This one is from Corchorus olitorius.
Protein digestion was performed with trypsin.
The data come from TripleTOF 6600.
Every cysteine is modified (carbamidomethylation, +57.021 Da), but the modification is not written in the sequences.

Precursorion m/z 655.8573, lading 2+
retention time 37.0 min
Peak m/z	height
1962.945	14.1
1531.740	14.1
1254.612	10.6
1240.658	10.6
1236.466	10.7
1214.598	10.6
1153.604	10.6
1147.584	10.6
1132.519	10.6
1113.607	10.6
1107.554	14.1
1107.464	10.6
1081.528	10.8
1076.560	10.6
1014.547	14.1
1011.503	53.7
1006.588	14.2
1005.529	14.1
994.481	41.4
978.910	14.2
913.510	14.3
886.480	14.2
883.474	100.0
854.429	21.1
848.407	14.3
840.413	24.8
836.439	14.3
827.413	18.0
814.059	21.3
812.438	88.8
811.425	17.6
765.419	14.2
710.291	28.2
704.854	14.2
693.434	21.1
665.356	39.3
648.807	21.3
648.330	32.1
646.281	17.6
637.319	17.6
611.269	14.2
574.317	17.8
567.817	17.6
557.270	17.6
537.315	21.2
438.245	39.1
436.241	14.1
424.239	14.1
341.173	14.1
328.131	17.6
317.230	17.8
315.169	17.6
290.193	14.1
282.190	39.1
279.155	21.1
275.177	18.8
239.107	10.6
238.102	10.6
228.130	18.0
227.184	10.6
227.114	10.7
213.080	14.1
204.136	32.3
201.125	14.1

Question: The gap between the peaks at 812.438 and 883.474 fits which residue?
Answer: Taking the difference yields 71.036, in agreement with alanine (A), residue mass 71.037.

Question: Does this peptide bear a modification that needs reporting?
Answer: No, none.

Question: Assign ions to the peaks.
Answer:
- y8, 883.47
- y7, 812.44
- y9, 1011.50
- y9-NH3, 994.48
- y6, 665.36
- y4, 438.25
- b3-H2O, 282.19
- y2, 204.14
- y6-NH3, 648.33
- y5, 537.32
- y3, 275.18
- int SVQ, 315.17
- b2, 201.13
- b10, 1107.55
- b11-NH3, 1147.58

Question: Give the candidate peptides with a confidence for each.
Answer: LSVQAFQVYAGK [very high, 99%]

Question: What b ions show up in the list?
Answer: b2 and b10.

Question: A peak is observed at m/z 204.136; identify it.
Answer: The peak at m/z 204.136 is assigned to y2, which represents the last 2 residues (GK), charge 1+.

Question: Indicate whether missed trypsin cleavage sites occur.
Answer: None present.

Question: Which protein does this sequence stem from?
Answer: Rubisco LSMT substrate-binding domain-containing protein (COLO4_08768, A0A1R3KES4), residues 362 to 373.